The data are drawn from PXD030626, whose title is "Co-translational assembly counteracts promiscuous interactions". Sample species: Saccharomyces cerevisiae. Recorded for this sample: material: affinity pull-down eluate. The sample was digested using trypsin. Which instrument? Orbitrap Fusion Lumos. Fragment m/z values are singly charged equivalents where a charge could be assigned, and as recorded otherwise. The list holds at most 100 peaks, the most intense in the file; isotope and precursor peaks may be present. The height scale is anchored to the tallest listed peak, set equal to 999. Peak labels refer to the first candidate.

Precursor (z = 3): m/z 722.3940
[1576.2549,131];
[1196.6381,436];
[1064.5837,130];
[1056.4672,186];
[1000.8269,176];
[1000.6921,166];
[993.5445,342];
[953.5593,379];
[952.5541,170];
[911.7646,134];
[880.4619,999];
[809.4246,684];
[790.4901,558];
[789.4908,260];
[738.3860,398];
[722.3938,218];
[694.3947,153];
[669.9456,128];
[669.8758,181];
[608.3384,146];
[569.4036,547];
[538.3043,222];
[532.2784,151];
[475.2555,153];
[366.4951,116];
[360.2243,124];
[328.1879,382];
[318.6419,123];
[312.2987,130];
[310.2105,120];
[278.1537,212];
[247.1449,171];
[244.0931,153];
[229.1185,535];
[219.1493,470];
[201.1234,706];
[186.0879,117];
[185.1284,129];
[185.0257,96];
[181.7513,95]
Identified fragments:
| m/z | ion |
|---|---|
| 278.1537 | y(2) +MK |
| 538.3043 | y(4) +FL |
| 738.3860 | y(6) +AE |
| 809.4246 | y(7) +A |
| 880.4619 | y(8) +A |
| 993.5445 | y(9) +L |
| 1064.5837 | y(10) +A |
| 229.1185 | b(2) +DI |
| 328.1879 | b(3) +V |
| 475.2555 | b(4) +F |
| 201.1234 | a(2) |
| 722.3938 | prec^3 |
| 185.1284 | internal LA |
| 219.1493 | internal VF-CO |
| 247.1449 | internal VF |
Peptide matches:
#1 DIVFVQQTGLALAAAEFLMK (confidence 99%)
Modified residues: none; Formula: C100H161N23O28S; Calculated mass: 2164.1602 Da; Mass error: -0.0 ppm; Explained intensity: 54%; Cleavages seen: 10 of 19; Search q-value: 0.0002; From protein: Trehalose synthase complex regulatory subunit TPS3 (TPS3, P38426); Location: 934-953; Residues the ladder does not order: D1-I2, V5-L10, A15-E16, F17-L18, M19-K20